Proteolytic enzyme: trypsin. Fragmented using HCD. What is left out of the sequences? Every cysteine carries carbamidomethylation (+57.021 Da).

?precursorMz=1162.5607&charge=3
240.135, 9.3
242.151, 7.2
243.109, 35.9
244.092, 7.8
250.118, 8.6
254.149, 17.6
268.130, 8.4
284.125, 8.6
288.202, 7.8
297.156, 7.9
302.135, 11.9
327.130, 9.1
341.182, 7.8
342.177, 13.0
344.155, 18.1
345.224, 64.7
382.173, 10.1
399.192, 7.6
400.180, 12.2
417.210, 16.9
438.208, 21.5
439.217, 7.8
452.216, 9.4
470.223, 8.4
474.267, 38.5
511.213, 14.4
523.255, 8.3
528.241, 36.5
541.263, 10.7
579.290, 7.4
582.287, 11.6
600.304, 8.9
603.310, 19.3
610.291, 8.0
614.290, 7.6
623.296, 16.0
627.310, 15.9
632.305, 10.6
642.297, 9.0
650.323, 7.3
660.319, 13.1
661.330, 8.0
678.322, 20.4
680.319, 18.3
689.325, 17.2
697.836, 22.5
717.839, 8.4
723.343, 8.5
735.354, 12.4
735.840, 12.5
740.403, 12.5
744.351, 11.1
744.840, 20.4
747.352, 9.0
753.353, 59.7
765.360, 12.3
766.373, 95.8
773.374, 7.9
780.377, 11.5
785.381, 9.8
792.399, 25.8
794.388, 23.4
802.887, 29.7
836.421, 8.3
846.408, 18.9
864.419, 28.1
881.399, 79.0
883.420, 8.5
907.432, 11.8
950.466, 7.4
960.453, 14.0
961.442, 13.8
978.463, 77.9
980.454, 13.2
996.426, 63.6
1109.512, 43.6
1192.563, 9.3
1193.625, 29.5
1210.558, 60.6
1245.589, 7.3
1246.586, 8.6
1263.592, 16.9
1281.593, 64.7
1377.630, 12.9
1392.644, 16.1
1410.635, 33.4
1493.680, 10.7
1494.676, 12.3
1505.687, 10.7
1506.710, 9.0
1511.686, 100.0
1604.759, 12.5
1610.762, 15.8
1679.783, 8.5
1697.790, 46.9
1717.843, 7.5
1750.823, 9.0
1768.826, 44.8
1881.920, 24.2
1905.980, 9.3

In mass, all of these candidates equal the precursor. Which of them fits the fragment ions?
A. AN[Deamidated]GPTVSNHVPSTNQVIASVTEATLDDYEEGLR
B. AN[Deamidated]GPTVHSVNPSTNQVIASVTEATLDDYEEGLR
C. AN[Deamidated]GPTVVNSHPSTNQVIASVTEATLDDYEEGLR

Candidate B: AN[Deamidated]GPTVHSVNPSTNQVIASVTEATLDDYEEGLR. Looking at matched b and y ions, we get 29 for A, 32 for B and 29 for C.

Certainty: 85%
Assignments:
m/z 243.11: NQ internal
m/z 244.09: b3
m/z 284.13: TEA-H2O internal
m/z 288.20: y2
m/z 302.14: TEA internal
m/z 342.18: NQV internal
m/z 344.16: TNQ internal
m/z 345.22: y3
m/z 400.18: NPST internal
m/z 438.21: HSVN internal
m/z 474.27: y4
m/z 523.26: b6-H2O
m/z 528.24: PSTNQ internal
m/z 541.26: b6
m/z 603.31: y5
m/z 623.30: b13-H2O(2+)
m/z 627.31: PSTNQV internal
m/z 632.31: b13(2+)
m/z 650.32: a7
m/z 660.32: b7-H2O
m/z 678.32: b7
m/z 680.32: b14-H2O(2+)
m/z 689.33: b14(2+)
m/z 744.35: b15-H2O(2+)
m/z 744.84: b15-NH3(2+)
m/z 747.35: b8-H2O
m/z 753.35: b15(2+)
m/z 765.36: b8
m/z 766.37: y6
m/z 802.89: b16(2+)
m/z 836.42: a9
m/z 846.41: b9-H2O
m/z 864.42: b9
m/z 881.40: y7
m/z 950.47: a10
m/z 960.45: b10-H2O
m/z 961.44: b10-NH3
m/z 978.46: b10
m/z 996.43: y8
m/z 1109.51: y9
m/z 1192.56: y10-H2O
m/z 1210.56: y10
m/z 1245.59: b13-H2O
m/z 1246.59: b13-NH3
m/z 1263.59: b13
m/z 1281.59: y11
m/z 1377.63: b14
m/z 1392.64: y12-H2O
m/z 1410.64: y12
m/z 1493.68: y13-H2O
m/z 1494.68: y13-NH3
m/z 1505.69: b15
m/z 1506.71: b29(2+)
m/z 1511.69: y13
m/z 1604.76: b16
m/z 1610.76: y14
m/z 1679.78: y15-H2O
m/z 1697.79: y15
m/z 1717.84: b17
m/z 1750.82: y16-H2O
m/z 1768.83: y16
m/z 1881.92: y17